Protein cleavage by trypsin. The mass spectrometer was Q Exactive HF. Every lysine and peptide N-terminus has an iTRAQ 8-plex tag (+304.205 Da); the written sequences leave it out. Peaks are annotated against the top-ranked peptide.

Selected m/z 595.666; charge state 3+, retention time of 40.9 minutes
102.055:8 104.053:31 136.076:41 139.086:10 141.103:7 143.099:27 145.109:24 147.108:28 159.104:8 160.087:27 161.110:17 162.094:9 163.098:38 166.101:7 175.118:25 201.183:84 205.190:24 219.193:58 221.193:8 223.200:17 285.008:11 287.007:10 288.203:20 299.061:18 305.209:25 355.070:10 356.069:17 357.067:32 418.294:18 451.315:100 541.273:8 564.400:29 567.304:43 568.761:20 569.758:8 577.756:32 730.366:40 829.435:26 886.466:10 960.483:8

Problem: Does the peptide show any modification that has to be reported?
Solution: Modifications to report: none.

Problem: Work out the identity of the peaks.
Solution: 451.32: y1, 564.40: y2, 567.30: b2, 730.37: b3, 829.44: b4, 960.48: b5, 104.05: immonium M, 136.08: immonium Y, 305.21: whole tag

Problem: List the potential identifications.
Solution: FDYVMNFLK, probability 0.99

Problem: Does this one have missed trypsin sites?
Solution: Missed cleavages: none.

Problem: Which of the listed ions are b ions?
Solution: b2, b3, b4 and b5.

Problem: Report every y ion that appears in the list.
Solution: y1 and y2.